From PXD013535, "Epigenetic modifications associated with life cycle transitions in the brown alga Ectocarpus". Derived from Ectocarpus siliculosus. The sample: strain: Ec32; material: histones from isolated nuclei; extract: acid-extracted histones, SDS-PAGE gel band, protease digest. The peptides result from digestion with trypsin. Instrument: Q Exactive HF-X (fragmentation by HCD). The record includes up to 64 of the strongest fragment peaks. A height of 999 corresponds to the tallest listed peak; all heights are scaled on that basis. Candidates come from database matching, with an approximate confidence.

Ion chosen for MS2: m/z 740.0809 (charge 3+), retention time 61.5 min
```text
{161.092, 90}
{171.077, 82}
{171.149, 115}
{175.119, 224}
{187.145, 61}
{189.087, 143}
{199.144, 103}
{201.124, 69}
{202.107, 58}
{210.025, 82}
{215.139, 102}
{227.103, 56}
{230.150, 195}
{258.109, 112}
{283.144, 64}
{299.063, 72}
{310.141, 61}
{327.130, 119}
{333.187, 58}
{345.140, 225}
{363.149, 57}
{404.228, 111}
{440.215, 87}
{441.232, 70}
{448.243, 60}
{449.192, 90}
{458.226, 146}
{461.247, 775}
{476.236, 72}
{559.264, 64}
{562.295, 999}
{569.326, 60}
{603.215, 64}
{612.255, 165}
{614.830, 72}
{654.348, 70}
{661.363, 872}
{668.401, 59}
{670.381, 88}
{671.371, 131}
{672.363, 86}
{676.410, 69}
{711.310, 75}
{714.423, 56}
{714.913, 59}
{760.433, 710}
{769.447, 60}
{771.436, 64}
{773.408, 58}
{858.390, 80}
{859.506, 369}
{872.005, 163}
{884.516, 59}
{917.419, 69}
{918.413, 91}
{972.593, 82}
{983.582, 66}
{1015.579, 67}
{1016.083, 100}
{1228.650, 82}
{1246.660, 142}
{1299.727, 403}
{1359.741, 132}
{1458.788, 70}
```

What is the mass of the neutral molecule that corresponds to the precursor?
(m/z − 1.00728) × 3 = 2217.221 Da.

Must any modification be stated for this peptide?
No, nothing to report.

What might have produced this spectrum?
STSSITLTKPETIVVVTGATGR, 99%

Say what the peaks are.
175.119: y_1 | 333.187: y_3 | 404.228: y_4 | 461.247: y_5 | 562.295: y_6 | 661.363: y_7 | 760.433: y_8 | 859.506: y_9 | 972.593: y_10 | 1299.727: y_13 | 872.005: y_17²⁺ | 1015.579: y_20²⁺ | 189.087: b_2 | 363.149: b_4 | 476.236: b_5 | 1246.660: b_12 | 1359.741: b_13 | 171.077: b_2-H2O | 258.109: b_3-H2O | 345.140: b_4-H2O | 458.226: b_5-H2O | 672.363: b_7-H2O | 773.408: b_8-H2O | 1228.650: b_12-H2O | 614.830: b_12-H2O²⁺ | 671.371: b_13-H2O²⁺ | 161.092: a_2 | 448.243: a_5 | 171.149: internal VV-CO | 187.145: internal IT-CO | 199.144: internal VV | 201.124: internal SI | 215.139: internal IT | 227.103: internal PE | 230.150: internal TK | 441.232: internal PETI | 1016.083: y_20²⁺ 13C